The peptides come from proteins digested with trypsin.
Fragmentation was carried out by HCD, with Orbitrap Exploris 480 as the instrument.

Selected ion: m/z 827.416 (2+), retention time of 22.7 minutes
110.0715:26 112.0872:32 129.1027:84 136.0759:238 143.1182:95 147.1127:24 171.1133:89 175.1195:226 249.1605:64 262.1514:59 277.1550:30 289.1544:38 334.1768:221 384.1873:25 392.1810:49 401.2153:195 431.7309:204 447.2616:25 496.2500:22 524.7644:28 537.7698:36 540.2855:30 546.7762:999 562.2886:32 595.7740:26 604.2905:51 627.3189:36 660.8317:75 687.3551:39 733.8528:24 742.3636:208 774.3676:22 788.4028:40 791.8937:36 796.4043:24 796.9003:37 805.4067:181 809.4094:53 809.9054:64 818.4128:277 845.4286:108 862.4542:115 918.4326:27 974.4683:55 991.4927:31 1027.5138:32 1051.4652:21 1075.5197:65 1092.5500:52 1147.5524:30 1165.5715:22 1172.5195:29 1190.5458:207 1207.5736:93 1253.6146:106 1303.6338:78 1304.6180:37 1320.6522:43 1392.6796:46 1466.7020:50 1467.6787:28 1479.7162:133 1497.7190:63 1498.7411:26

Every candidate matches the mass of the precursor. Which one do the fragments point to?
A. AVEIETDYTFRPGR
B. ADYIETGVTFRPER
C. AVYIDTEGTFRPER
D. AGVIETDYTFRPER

Final answer: C, AVYIDTEGTFRPER. b and y ions with a match: 5 for A, 6 for B, 21 for C and 6 for D.

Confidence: almost certain, 99%
Peak assignments: 112.09: imm. R-NH3; 136.08: imm. Y; 143.12: a2; 171.11: b2; 175.12: y1; 249.16: internal YI-CO; 277.16: internal YI; 334.18: b3; 384.19: y3-NH3; 392.18: internal YID; 401.22: y3; 431.73: y7²⁺; 447.26: b4; 496.25: y8²⁺; 537.77: y9-H2O²⁺; 540.29: y4-NH3; 546.78: y9²⁺; 562.29: b5; 595.77: y10-NH3²⁺; 604.29: y10²⁺; 627.32: b11²⁺; 660.83: y11²⁺; 687.36: y5-NH3; 733.85: y12-NH3²⁺; 742.36: y12²⁺; 774.37: b7-H2O; 788.40: y6-NH3; 791.89: y13²⁺; 818.41: prec-H2O²⁺; 845.43: y7-NH3; 862.45: y7; 974.47: y8-NH3; 991.49: y8; 1075.52: y9-NH3; 1092.55: y9; 1190.55: y10-NH3; 1207.57: y10; 1253.61: b11; 1303.63: y11-NH3; 1320.65: y11; 1466.70: y12-NH3; 1479.72: b13